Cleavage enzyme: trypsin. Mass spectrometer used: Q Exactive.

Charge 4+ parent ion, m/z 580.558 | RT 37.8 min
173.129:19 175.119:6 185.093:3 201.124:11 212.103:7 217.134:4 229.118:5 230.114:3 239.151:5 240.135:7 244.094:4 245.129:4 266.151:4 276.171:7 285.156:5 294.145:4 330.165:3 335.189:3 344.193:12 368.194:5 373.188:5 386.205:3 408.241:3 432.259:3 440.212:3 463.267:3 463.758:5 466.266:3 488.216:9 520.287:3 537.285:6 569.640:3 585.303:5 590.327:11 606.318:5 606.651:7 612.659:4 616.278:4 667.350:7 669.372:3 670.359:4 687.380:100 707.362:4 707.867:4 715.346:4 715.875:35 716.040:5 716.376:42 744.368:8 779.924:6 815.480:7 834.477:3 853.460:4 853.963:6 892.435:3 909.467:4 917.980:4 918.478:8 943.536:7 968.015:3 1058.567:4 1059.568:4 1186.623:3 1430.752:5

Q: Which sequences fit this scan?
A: {"GVQTVEFKPFQDQKPGTSGLR": "very high"}

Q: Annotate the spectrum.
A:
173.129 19 internal TV-28
175.119 6 y1
185.093 3 none
201.124 11 internal TV
212.103 7 internal QT-18
217.134 4 internal PF-28
229.118 5 internal VE
230.114 3 internal QT
239.151 5 none
240.135 7 none
244.094 4 internal QD
245.129 4 internal PF
266.151 4 none
276.171 7 internal FK
285.156 5 b3
294.145 4 none
330.165 3 internal TVE
335.189 3 y7-18(2+)
344.193 12 y7(2+)
368.194 5 b4-18
373.188 5 internal PFQ
386.205 3 b4
408.241 3 y8(2+)
432.259 3 y4
440.212 3 none
463.267 3 y9-18(2+)
463.758 5 y9-17(2+)
466.266 3 none
488.216 9 internal PFQD
520.287 3 y14(3+)
537.285 6 none
569.640 3 none
585.303 5 y11-17(2+)
590.327 11 y6
606.318 5 none
606.651 7 none
612.659 4 none
616.278 4 internal PFQDQ
667.350 7 y12(2+)
669.372 3 y7-18
670.359 4 y7-17
687.380 100 y7
707.362 4 y13-17(2+)
707.867 4 y13-17(2+) isotope
715.346 4 none
715.875 35 y13(2+)
716.040 5 none
716.376 42 y13(2+) isotope
744.368 8 internal PFQDQK
779.924 6 y14(2+)
815.480 7 y8
834.477 3 none
853.460 4 y15(2+)
853.963 6 y15(2+) isotope
892.435 3 none
909.467 4 y16-17(2+)
917.980 4 y16(2+)
918.478 8 y16(2+) isotope
943.536 7 y9
968.015 3 none
1058.567 4 y10
1059.568 4 y10 isotope
1186.623 3 y11
1430.752 5 y13

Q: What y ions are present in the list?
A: y1, y4, y6, y7, y8, y9, y10, y11, y12, y13, y14, y15 and y16.

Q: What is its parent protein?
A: Phosphoglucomutase (MDCFG202_LOCUS278313, A0A8H3Q6H5, Gibberella zeae), residues 306 to 326 (other genes whose proteins hold it: 1).